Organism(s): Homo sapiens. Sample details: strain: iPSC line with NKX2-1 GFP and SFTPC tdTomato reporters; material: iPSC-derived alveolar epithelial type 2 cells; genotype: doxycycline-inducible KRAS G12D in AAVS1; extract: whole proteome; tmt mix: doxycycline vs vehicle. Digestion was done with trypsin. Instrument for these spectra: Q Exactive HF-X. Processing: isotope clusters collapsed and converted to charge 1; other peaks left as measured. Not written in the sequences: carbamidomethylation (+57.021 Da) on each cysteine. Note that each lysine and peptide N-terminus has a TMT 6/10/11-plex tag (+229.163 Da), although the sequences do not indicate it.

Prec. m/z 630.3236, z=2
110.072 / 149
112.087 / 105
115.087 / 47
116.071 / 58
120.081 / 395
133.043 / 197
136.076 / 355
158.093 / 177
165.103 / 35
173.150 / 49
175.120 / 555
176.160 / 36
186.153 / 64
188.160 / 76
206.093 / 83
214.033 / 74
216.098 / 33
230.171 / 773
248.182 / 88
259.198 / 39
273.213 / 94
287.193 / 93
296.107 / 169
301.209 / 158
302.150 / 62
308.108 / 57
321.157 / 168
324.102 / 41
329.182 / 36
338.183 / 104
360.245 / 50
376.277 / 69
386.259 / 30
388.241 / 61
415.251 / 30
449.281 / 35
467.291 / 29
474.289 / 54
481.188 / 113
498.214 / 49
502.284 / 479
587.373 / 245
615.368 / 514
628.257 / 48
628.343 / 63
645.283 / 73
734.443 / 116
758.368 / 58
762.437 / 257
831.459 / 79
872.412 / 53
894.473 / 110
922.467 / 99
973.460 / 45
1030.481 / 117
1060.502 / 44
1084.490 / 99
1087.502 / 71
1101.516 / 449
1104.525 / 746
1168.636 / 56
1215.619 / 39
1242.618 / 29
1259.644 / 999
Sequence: GTNLFCYR (99%)
Monoisotopic mass: 1258.6331 Da
Mass error: -0.4 ppm
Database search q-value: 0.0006
Protein: Rhotekin (RTKN, Q9BST9)
Protein positions: 336-343
Neutral mass: 1258.633 Da
Order not fixed by the main ion series: none
Interpreted peaks:
175.120: y1
338.183: y2
498.214: y3
645.283: y4
758.368: y5
872.412: y6
973.460: y7
287.193: b1
388.241: b2
502.284: b3
615.368: b4
762.437: b5
922.467: b6
158.093: y1-NH3
321.157: y2-NH3
481.188: y3-NH3
628.257: y4-NH3
259.198: a1
360.245: a2
474.289: a3
587.373: a4
734.443: a5
894.473: a6
1259.644: p
329.182: internal-TNL
112.087: immonium R-NH3
120.081: immonium F
133.043: immonium C(cam)
136.076: immonium Y
230.171: cleaved tag